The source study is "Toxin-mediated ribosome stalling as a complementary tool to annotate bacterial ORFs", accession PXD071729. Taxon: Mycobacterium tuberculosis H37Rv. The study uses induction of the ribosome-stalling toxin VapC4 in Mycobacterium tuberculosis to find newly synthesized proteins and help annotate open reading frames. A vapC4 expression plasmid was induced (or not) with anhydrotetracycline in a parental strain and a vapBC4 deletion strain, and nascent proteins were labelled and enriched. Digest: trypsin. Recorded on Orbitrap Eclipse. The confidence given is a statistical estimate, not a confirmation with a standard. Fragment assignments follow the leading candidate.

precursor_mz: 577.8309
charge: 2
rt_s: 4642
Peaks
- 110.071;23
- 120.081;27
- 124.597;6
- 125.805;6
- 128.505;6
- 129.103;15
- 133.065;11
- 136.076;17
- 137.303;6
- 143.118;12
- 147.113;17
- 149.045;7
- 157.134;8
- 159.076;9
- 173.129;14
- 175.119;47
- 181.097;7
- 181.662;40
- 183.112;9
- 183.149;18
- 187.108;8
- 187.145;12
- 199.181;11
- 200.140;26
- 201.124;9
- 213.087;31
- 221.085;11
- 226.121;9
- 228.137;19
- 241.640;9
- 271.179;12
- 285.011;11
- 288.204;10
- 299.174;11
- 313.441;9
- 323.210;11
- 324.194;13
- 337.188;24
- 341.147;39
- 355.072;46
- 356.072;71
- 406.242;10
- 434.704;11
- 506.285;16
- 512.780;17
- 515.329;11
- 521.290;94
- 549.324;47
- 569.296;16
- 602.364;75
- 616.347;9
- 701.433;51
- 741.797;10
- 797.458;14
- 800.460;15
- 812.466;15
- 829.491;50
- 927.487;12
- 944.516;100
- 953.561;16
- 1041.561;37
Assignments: 175.119 (y1 +R); 288.204 (y2 +I); 515.329 (y4 +NL); 602.364 (y5 +S); 701.433 (y6 +V); 829.491 (y7 +Q); 944.516 (y8 +D); 1041.561 (y9 +P); 521.290 (y9^2+); 271.179 (y2-NH3); 812.466 (y7-NH3); 406.242 (y7-H2O^2+); 927.487 (y8-NH3); 512.780 (y9-NH3^2+); 183.149 (a2); 187.108 (internal-VS); 200.140 (internal-QV-CO); 213.087 (internal-PD); 228.137 (internal-QV); 341.147 (internal-PDQ)
Call: LPDQVSNLIR (confidence 0.99)
Chemical formula: C50H87N15O16
Calculated mass: 1153.6455 Da
Matched intensity: 51%
Source protein: CRISPR system endoribonuclease Csm6 (csm6, P71635)
Organism: Mycobacterium tuberculosis
Neutral mass: 1153.647 Da
Residues the ladder does not order: N7-L8